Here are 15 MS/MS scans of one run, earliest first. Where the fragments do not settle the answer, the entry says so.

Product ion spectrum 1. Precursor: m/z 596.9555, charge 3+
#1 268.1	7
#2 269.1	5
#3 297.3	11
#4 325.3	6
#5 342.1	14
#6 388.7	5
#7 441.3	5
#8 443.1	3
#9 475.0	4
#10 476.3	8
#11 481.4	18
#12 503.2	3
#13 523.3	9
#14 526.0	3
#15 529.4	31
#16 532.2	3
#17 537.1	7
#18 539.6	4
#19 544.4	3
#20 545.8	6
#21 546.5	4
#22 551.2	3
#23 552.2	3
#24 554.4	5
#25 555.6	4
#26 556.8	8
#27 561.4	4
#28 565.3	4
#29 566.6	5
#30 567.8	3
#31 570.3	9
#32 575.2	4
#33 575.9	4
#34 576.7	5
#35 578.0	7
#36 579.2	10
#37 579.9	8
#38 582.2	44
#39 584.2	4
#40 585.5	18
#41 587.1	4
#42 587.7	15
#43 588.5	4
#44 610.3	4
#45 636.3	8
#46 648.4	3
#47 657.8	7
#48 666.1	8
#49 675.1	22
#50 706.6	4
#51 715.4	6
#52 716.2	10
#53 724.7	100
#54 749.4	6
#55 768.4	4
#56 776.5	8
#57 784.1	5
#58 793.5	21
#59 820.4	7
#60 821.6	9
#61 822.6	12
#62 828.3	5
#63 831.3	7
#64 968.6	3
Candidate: FH(cam)VEEEGKGKDASGNK
ID confidence: 0.40
Runners-up: (cam)-FHVEEEGKGKDASGNK (0.35)
Fragment matches, taking the likeliest candidate:
342.1	b2
388.7	y8(2+)
441.3	b3
476.3	y5
481.4	y10(2+)
545.8	y11(2+)
552.2	b4-H2O
570.3	b4
610.3	y12(2+)
666.1	y13-H2O(2+)
675.1	y13(2+)
724.7	y14(2+)
776.5	y8
821.6	y15(2+)
828.3	b6

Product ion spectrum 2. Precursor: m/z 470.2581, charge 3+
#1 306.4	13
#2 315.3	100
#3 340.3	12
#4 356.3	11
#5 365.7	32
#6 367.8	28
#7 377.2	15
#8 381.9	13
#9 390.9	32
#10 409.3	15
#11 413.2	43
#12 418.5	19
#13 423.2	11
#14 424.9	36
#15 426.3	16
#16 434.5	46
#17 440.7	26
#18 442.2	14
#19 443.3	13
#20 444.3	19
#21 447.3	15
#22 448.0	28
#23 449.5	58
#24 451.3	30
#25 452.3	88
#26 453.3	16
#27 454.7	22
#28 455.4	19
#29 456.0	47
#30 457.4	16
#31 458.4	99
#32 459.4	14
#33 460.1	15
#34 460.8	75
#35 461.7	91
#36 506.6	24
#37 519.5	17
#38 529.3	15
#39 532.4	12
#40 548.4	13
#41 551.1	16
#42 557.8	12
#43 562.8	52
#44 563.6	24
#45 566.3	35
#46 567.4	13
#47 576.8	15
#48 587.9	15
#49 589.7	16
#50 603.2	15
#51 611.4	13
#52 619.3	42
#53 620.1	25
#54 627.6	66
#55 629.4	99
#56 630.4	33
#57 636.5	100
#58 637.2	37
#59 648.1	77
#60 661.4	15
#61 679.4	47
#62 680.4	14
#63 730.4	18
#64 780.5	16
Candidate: HPYPALTPEQKK
ID confidence: 0.99
PTMs: none | Explained intensity: 26% | Species: Mus musculus
Fragment matches:
340.3	b6(2+)
365.7	y6(2+)
390.9	b7(2+)
424.9	y11(3+)
506.6	y9(2+)
532.4	y4
566.3	b5
567.4	b5 M+1
587.9	y10(2+)
629.4	y5
630.4	y5 M+1
636.5	y11(2+)
679.4	b6
680.4	b6 M+1
730.4	y6
780.5	b7

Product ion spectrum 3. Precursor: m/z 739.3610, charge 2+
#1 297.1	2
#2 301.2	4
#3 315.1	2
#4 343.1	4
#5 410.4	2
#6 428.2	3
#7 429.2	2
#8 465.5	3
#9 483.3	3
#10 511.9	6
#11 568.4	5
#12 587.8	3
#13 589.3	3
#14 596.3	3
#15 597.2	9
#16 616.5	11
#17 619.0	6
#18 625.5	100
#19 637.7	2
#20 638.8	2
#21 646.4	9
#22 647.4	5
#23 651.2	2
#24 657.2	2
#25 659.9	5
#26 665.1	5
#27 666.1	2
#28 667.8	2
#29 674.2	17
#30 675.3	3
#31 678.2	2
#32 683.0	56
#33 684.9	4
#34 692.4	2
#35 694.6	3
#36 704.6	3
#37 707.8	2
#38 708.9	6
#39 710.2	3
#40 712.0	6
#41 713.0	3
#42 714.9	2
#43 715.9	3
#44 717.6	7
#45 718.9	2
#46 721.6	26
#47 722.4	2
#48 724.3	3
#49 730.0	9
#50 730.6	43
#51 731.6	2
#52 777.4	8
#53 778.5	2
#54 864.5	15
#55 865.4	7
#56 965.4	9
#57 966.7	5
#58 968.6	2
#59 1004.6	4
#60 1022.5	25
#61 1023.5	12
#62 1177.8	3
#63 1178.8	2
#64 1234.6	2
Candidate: LN(deam)GGLGTSMGC(cam)KGPK
ID confidence: 0.95
PTMs: deamidation on N2 and carbamidomethylation on C11 | Explained intensity: 68% | Species: Mus musculus
Fragment matches:
301.2	y3
343.1	b4
428.2	a5
483.3	y9(2+)
511.9	y10(2+)
568.4	y11(2+)
589.3	y5
596.3	b7-H2O
597.2	y12(2+) or b7-NH3
616.5	y13-H2O(2+)
625.5	y13(2+)
646.4	y6
647.4	y6 M+1
683.0	y14(2+)
730.6	p-H2O(2+)
777.4	y7
778.5	y7 M+1
864.5	y8
865.4	y8 M+1
965.4	y9
1004.6	y10-H2O
1022.5	y10
1023.5	y10 M+1
1234.6	b13

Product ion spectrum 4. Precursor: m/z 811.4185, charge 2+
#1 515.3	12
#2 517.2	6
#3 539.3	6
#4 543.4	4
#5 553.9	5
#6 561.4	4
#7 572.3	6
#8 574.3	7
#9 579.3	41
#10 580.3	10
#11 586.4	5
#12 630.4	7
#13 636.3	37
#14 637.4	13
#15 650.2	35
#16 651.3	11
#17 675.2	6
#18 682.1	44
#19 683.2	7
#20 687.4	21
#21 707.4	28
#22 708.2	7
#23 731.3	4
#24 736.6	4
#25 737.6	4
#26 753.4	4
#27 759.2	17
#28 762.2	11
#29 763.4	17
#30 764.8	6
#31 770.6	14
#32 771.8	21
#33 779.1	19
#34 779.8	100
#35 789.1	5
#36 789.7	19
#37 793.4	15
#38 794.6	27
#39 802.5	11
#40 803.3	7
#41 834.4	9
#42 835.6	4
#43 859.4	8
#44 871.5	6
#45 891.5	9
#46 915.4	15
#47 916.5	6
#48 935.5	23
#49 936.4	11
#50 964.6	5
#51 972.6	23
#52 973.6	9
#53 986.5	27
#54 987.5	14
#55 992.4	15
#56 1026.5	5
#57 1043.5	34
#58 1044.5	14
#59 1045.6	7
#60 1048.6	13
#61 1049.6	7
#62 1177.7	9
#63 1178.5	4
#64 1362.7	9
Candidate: MQK(cam)EITALAPSTM(ox)K
ID confidence: 0.50
Runners-up: MQK(cam)EITALAP(ox)STMK (0.20)
Fragment matches, taking the likeliest candidate:
574.3	b4
579.3	y5
580.3	y5 M+1
650.2	y6
651.3	y6 M+1
682.1	y12(2+)
687.4	b5
763.4	y7
802.5	p-H2O(2+)
834.4	y8
835.6	y8 M+1
859.4	b7
935.5	y9
936.4	y9 M+1
972.6	b8
973.6	b8 M+1
1026.5	b9-NH3
1043.5	b9
1044.5	b9 M+1
1048.6	y10
1049.6	y10 M+1
1177.7	y11
1178.5	y11 M+1
1362.7	y12

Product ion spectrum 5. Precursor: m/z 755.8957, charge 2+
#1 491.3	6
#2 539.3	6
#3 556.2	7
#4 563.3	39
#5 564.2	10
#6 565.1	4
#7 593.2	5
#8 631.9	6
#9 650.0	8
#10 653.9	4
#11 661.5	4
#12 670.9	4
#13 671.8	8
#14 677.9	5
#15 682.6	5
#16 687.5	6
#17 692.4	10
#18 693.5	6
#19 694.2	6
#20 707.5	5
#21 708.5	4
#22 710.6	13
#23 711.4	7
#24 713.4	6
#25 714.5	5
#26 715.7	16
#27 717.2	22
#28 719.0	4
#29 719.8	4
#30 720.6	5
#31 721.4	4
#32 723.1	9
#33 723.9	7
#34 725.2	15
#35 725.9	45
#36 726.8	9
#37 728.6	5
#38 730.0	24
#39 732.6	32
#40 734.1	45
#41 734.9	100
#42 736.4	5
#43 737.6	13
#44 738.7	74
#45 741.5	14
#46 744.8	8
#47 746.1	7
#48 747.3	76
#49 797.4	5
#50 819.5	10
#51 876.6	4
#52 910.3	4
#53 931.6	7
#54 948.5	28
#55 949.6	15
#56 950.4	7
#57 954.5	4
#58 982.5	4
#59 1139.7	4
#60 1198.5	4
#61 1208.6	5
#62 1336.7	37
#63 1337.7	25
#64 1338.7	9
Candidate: GILAADESTGSIAKR plus a sodium ion in place of a proton (+21.982 Da), site not determined
ID confidence: 0.40
Fragment matches:
563.3	b6
564.2	b6 M+1
670.9	y13(2+)
692.4	b7
732.6	y7
747.3	p-H2O(2+)
819.5	y8
948.5	y9
949.6	y9 M+1
1208.6	b13
1336.7	b14
1337.7	b14 M+1

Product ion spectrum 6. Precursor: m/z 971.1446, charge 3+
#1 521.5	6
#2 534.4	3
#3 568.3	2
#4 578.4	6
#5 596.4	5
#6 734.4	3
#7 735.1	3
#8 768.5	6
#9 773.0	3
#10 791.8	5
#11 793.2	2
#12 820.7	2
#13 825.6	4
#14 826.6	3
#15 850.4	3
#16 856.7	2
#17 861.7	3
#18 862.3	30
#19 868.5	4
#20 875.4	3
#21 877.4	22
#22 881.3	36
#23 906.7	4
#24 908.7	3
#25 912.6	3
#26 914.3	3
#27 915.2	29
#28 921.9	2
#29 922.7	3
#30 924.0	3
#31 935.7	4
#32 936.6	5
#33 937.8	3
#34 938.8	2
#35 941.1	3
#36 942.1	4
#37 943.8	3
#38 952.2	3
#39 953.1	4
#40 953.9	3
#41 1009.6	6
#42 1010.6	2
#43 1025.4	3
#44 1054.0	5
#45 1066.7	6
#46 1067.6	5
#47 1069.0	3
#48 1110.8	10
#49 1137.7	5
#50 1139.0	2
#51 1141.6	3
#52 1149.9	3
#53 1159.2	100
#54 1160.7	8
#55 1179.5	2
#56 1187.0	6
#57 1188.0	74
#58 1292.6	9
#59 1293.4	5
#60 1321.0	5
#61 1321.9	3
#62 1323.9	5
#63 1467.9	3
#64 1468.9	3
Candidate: not identified

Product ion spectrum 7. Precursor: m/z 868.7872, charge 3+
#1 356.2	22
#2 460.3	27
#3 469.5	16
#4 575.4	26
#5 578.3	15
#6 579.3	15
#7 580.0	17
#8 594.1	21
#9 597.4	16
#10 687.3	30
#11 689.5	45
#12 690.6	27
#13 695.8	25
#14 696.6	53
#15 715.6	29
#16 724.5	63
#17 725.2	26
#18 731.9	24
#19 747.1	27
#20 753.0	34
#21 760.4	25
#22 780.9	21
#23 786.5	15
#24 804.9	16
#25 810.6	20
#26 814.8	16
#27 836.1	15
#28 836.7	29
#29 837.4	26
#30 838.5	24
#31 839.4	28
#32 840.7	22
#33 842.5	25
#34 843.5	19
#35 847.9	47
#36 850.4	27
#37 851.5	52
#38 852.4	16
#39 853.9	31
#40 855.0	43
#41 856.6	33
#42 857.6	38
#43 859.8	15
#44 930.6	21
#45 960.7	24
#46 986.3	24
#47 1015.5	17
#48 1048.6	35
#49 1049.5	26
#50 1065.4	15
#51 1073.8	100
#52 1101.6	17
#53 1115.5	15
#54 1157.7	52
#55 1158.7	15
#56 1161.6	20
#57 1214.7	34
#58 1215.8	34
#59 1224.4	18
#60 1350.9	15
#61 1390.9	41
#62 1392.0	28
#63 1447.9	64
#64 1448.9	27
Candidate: RYAGLKPEELPTC(cam)ESLK(cam)DTIAR
ID confidence: 0.35
Fragment matches:
460.3	y4
575.4	y5
578.3	b15(3+)
689.5	b6
724.5	y12(2+)
760.4	y6
780.9	y13(2+)
786.5	b7
857.6	b15-H2O(2+)
960.7	y8
1015.5	b17(2+)
1157.7	b10
1158.7	b10 M+1
1215.8	b21(2+)
1350.9	y11
1447.9	y12
1448.9	y12 M+1

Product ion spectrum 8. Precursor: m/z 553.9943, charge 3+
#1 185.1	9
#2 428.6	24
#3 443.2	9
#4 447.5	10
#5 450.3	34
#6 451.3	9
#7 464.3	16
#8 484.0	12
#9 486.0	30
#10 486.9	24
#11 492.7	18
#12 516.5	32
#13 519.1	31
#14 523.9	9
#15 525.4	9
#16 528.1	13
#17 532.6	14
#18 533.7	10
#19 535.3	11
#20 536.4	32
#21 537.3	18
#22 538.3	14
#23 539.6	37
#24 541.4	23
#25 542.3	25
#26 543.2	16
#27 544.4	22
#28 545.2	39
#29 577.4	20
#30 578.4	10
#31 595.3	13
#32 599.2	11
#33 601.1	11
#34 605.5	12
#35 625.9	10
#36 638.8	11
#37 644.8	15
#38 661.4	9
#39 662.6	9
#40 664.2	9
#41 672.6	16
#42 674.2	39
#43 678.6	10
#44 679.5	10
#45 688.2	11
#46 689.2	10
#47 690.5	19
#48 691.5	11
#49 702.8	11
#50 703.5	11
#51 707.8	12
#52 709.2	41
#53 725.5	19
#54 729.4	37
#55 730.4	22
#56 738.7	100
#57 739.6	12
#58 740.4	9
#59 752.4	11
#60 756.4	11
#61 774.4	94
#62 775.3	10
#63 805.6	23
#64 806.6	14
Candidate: LAEKEK(cam)VDLLFLGK
ID confidence: 0.30
Runners-up: LAEK(cam)EKVDLLFLGK (0.25); LAEKE(cam)KVDLLFLGK (0.15)
Fragment matches, taking the likeliest candidate:
185.1	b2
428.6	b7(2+)
464.3	y4
486.0	b8(2+)
516.5	y13(3+)
542.3	b9(2+)
545.2	y9(2+)
577.4	y5
599.2	b10(2+)
674.2	y11(2+)
690.5	y6
691.5	y6 M+1
729.4	b12(2+)
738.7	y12(2+)
756.4	b6
774.4	y13(2+)
805.6	y7
806.6	y7 M+1

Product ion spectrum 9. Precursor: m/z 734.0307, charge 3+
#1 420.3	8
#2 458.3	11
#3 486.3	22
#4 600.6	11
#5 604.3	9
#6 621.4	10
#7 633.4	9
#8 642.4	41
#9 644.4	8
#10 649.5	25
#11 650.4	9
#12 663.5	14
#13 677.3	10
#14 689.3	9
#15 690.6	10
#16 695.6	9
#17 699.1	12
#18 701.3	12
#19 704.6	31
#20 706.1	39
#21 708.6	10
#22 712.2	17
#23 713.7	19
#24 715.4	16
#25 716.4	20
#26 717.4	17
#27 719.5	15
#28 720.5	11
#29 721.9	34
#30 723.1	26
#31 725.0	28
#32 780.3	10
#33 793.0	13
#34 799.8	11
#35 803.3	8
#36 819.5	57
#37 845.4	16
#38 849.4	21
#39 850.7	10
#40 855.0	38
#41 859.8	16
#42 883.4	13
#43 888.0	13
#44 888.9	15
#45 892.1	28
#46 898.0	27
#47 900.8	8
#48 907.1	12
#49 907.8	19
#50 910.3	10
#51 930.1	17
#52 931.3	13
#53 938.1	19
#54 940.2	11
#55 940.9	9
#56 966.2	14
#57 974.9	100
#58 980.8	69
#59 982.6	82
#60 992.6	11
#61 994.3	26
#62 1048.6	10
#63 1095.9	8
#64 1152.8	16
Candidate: no reliable match

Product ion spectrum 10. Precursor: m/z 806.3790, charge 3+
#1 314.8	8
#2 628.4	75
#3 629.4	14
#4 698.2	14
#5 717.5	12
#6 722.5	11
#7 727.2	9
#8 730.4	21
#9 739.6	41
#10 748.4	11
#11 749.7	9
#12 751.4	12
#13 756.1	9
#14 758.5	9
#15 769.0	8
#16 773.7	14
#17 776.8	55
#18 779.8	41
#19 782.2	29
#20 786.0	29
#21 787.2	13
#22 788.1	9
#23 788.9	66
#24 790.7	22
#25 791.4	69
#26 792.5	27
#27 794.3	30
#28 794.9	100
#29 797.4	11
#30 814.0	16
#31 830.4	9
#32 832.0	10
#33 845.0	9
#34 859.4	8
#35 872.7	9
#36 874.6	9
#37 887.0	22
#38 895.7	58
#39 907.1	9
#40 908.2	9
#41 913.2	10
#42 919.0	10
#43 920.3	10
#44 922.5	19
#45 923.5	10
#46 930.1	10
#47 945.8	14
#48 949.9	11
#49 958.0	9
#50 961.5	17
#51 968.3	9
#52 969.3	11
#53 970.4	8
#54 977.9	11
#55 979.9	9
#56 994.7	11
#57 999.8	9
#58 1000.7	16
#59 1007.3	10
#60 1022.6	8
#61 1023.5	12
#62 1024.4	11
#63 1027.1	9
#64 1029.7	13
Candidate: K(carb)DLYANNVMSGGTTMYPGIADR
ID confidence: 0.20
Runners-up: (carb)-KDLYANNVMSGGTTMYPGIADR (0.10)
Fragment matches, taking the likeliest candidate:
628.4	y6
629.4	y6 M+1
730.4	b6-H2O
739.6	b14-H2O(2+)
748.4	b6 or b14(2+)
791.4	y7
792.5	y7 M+1
814.0	b15(2+)
895.7	b16(2+)
922.5	y8
923.5	y8 M+1
961.5	b8
1023.5	y9

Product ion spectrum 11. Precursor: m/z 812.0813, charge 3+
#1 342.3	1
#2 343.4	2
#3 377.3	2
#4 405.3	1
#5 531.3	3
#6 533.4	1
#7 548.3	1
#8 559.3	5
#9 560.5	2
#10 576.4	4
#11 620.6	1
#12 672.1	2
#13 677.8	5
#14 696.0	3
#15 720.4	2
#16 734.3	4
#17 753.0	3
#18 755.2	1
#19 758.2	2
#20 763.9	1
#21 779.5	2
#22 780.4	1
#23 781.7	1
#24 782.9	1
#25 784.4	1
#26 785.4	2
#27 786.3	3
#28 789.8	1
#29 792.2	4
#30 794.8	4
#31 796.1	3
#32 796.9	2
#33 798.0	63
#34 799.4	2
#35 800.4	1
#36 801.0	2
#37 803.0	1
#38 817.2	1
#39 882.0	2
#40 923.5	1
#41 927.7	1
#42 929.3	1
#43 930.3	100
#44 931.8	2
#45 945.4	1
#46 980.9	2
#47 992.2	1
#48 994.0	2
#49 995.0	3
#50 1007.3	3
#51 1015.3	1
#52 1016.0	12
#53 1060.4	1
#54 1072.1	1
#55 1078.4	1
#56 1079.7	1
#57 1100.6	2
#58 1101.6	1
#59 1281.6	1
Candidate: YAGLK(carb)PEELPTC(cam)ESLKDTIAR
ID confidence: 0.40
Fragment matches:
559.3	b5-NH3
560.5	b5-NH3 M+1
576.4	b5
696.0	y12(2+)
734.3	y19(3+)
801.0	b14-H2O(2+)
930.3	y16(2+) or b16(2+)
1016.0	y17(2+)

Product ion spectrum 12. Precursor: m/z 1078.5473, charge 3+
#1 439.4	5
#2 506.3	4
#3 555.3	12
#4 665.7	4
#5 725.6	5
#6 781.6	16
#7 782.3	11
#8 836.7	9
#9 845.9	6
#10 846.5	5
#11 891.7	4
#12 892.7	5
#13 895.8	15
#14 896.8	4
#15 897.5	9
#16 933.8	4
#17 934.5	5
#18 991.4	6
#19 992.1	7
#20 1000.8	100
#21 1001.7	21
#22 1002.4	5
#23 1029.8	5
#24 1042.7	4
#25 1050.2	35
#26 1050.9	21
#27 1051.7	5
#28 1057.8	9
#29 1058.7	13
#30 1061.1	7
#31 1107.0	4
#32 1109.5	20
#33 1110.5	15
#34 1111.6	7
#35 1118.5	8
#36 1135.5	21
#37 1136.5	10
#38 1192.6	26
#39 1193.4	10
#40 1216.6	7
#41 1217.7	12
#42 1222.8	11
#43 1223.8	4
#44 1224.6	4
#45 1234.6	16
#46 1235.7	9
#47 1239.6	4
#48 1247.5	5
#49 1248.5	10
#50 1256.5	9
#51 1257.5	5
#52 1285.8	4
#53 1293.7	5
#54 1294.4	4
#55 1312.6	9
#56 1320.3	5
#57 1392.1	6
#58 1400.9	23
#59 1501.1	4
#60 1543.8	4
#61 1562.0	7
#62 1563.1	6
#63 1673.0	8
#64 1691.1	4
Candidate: YASIC(cam)QQNGIVPIVEPEILPDGDH(cam)DLKR
ID confidence: 0.25
Runners-up: YASIC(cam)QQNGIVPIVEPEILPDGDHDLK(cam)R (0.25); YASIC(cam)QQNGIVPIVEPEILPDGDHD(cam)LKR (0.15); YASIC(cam)QQNGIVPIVEPEILPDGD(cam)HDLKR (0.05)
Fragment matches, taking the likeliest candidate:
555.3	y9(2+)
781.6	y13(2+)
895.8	y15(2+)
897.5	y7
1000.8	y17(2+)
1050.2	y18(2+)
1109.5	y9
1110.5	y9 M+1
1118.5	b10-NH3
1135.5	b10
1136.5	b10 M+1
1192.6	y21(2+)
1216.6	b11-H2O
1217.7	b11-NH3
1222.8	y10
1223.8	y10 M+1
1234.6	b11
1235.7	b11 M+1
1256.5	y22(2+)
1320.3	y23(2+)
1562.0	y13
1563.1	y13 M+1
1673.0	b15

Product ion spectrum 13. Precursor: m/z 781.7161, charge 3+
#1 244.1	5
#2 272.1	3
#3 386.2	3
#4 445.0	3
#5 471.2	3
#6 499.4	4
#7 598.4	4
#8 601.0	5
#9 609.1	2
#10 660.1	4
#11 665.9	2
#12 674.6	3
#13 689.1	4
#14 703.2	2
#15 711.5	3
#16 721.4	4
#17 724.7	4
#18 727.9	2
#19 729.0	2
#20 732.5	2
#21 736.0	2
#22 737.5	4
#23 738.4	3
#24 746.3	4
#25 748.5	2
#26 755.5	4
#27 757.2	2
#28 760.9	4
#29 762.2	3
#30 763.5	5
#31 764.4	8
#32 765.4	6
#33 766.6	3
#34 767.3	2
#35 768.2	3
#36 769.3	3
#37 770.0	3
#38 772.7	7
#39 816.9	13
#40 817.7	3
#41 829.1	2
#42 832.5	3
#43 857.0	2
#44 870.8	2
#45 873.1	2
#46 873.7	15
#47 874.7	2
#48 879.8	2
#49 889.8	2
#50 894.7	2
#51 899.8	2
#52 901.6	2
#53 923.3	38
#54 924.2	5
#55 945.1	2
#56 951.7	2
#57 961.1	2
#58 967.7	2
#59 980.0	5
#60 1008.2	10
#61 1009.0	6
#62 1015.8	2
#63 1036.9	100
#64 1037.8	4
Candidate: (cam)-DVGGIVLANAC(cam)GPC(cam)IGQWDRK
ID confidence: 0.45
Runners-up: D(cam)VGGIVLANAC(cam)GPC(cam)IGQWDRK (0.25)
Fragment matches, taking the likeliest candidate:
244.1	a2
272.1	b2
386.2	b4
598.4	b6
711.5	b7
764.4	b8-H2O
816.9	y14(2+)
873.7	y15(2+)
923.3	y16(2+)
1008.2	y18(2+)
1036.9	y19(2+)

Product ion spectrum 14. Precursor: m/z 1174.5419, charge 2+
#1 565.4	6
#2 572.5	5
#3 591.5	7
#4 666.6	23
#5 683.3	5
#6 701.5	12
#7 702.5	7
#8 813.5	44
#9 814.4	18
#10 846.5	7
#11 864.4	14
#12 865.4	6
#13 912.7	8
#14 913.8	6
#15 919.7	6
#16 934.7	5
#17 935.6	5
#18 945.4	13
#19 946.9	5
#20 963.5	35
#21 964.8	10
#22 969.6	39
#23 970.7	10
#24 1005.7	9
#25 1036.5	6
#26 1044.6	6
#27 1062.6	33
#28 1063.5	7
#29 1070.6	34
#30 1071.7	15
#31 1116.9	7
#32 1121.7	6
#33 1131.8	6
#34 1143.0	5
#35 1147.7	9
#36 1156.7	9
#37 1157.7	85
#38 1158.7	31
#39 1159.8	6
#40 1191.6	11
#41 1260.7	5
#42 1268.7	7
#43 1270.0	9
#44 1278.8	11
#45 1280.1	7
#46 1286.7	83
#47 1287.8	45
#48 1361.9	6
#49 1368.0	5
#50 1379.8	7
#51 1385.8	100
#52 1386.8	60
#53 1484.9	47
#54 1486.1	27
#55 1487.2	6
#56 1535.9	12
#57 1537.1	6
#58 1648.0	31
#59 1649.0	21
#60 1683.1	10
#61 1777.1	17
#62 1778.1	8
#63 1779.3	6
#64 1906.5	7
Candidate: WGEAGAEYVVESTGVFTTM(cam)EK
ID confidence: 0.40
Runners-up: WGEAGAEYVVESTGVFTTME(cam)K (0.30)
Fragment matches, taking the likeliest candidate:
565.4	y4
572.5	b6
666.6	y5
683.3	b7-H2O
701.5	b7
813.5	y6
814.4	y6 M+1
846.5	b8-H2O
864.4	b8
865.4	b8 M+1
912.7	y7
935.6	a9
945.4	b9-H2O
963.5	b9
969.6	y8
970.7	y8 M+1
1044.6	b10-H2O
1062.6	b10
1063.5	b10 M+1
1070.6	y9
1071.7	y9 M+1
1157.7	y10
1158.7	y10 M+1
1191.6	b11
1260.7	b12-H2O
1268.7	y11-H2O
1278.8	b12
1286.7	y11
1287.8	y11 M+1
1361.9	b13-H2O
1379.8	b13
1385.8	y12
1386.8	y12 M+1
1484.9	y13
1486.1	y13 M+1
1535.9	b15
1648.0	y14
1649.0	y14 M+1
1683.1	b16
1777.1	y15
1778.1	y15 M+1

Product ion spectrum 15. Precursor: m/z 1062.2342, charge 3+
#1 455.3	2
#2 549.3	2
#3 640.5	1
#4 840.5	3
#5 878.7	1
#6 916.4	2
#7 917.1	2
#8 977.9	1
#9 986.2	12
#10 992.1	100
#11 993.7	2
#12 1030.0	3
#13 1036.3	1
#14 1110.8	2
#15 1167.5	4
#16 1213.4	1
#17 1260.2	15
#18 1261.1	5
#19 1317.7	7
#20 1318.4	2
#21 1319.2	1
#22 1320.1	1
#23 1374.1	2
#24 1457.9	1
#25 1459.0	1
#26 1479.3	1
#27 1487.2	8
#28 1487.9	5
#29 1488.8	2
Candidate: VIPELN(deam)GKLTGMAFRVPTPNVSVVDLTC(cam)R
ID confidence: 0.35
Runners-up: VIPELNGKLTGMAFRVPTPN(deam)VSVVDLTC(cam)R (0.20)
Fragment matches, taking the likeliest candidate:
549.3	y4
840.5	y23(3+)
916.4	y25(3+)
1110.8	y20(2+)
1167.5	y21(2+)
1317.7	y24(2+)
1487.2	y27(2+)

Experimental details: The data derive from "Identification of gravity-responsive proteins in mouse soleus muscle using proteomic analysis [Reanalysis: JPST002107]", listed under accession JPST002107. The sample is from Mus musculus. Conditions of this sample: strain: C57BL/6J; material: soleus muscle; treatment: hypergravity. Digestion was done with trypsin. The peptides were measured on LTQ Orbitrap Elite. The fragment scans are low resolution (about ±0.5 m/z).